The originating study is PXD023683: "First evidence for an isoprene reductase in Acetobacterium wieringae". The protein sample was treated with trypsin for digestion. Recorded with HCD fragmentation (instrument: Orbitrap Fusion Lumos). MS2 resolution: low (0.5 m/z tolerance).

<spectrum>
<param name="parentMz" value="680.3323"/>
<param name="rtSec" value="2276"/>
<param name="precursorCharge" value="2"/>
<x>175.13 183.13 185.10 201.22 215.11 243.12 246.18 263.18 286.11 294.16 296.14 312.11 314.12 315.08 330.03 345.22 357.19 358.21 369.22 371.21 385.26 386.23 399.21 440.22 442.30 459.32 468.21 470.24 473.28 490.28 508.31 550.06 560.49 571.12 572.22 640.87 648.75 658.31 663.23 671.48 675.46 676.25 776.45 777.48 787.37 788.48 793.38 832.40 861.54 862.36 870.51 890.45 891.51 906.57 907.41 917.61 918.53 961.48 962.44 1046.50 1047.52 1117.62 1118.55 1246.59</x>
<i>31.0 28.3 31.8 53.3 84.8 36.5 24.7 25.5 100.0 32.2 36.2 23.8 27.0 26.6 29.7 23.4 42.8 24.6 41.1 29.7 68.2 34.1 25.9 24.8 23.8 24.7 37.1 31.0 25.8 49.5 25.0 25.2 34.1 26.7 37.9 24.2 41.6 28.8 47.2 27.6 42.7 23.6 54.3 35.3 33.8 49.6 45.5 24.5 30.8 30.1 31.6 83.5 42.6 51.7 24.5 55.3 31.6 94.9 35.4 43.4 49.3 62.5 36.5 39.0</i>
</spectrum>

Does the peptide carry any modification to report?
No, nothing to report.

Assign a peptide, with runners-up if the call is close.
* LGDLANGFDYFK (confident, 99%)

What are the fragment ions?
286.11: b3
961.48: y8
890.45: y7
776.45: y6
788.48: b8
891.51: y7 M+1
1246.59: y11
572.22: y4
962.44: y8 M+1
777.48: y6 M+1
294.16: y2
470.24: b5
371.21: a4
671.48: precursor-H2O++
399.21: b4
440.22: y3-NH3
442.30: a5

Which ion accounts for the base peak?
m/z 286.11 is b3: the first 3 residues (LGD), charge 1+.

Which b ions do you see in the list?
b3, b4, b5 and b8.

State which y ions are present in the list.
y2, y4, y6, y7, y8 and y11.

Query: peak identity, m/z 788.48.
The ion b8 accounts for m/z 788.48: the first 8 residues (LGDLANGF), charge 1+.